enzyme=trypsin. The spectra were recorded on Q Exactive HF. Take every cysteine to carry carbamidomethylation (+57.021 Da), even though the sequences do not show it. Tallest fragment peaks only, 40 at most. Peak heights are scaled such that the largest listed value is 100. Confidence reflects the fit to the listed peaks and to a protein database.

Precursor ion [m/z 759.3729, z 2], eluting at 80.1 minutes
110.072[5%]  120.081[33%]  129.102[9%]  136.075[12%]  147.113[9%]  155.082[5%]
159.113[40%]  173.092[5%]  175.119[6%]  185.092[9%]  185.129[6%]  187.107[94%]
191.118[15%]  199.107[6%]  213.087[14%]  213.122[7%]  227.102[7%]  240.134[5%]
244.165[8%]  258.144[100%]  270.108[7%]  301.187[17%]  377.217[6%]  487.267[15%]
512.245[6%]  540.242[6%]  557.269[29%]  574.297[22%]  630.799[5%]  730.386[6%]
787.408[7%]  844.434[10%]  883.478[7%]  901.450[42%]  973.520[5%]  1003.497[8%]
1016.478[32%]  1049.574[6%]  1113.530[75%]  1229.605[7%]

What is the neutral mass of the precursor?
1516.731 Da = 2 × (m/z − 1.00728).

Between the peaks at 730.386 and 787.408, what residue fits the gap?
Spacing 57.022 -> glycine (G), residue mass 57.021.

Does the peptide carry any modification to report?
No.

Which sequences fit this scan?
SVAFPDGGGGVSWGPK [very strong, 99%]

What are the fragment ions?
147.113 = y1, 244.165 = y2, 301.187 = y3, 487.267 = y4, 574.297 = y5, 730.386 = y7, 787.408 = y8, 844.434 = y9, 901.450 = y10, 1016.478 = y11, 1113.530 = y12, 557.269 = y12++, 630.799 = y13++, 187.107 = b2, 258.144 = b3, 129.102 = y1-H2O, 240.134 = b3-H2O, 159.113 = a2, 155.082 = int. GP, 185.092 = int. PD-CO, 213.087 = int. PD, 270.108 = int. PDG, 120.081 = Imm-F

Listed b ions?
b2 and b3.

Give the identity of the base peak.
m/z 258.144 is due to b3, that is, the first 3 residues (SVA), charge 1+.

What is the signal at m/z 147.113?
Assignment for m/z 147.113: y1, i.e. the last residue (K), charge 1+.

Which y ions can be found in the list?
y1, y2, y3, y4, y5, y7, y8, y9, y10, y11, y12 and y13.